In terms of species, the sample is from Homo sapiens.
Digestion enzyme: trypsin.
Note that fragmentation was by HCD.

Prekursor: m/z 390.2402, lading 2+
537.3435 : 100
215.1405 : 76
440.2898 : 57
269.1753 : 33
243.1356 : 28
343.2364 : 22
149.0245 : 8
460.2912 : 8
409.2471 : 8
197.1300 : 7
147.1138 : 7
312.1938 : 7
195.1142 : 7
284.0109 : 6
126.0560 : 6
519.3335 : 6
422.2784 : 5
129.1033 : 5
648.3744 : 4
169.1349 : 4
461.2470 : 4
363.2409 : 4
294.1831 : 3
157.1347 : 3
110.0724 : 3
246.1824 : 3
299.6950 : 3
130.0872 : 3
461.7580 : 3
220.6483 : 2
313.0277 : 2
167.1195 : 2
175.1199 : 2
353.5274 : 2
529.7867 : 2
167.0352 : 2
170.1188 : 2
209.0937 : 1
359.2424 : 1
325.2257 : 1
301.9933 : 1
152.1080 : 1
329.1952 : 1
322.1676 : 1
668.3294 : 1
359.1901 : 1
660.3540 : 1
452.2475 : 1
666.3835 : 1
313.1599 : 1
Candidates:
#1 LEPPPVK - very high
Modifications: none
Calculated mass: 778.4589 Da
Protein match: Breast cancer anti-estrogen resistance protein 3 (BCAR3, O75815)
Position in protein: 815-821
Organism: Homo sapiens
Precursor neutral mass: 778.466 Da
Order not shown by the fragments: none
Fragment assignments: y5 537.3435, a2 215.1405, y4 440.2898, y5++ 269.1753, b2 243.1356, y3 343.2364, PV internal 197.1300, y1 147.1138, a3 312.1938, PP internal 195.1142, y4-H2O 422.2784, y1-H2O 129.1033, y6-H2O 648.3744, PV-CO internal 169.1349, PPV internal 294.1831, y2 246.1824, y1-NH3 130.0872, y4++ 220.6483, PP-CO internal 167.1195, y3-H2O 325.2257, y6 666.3835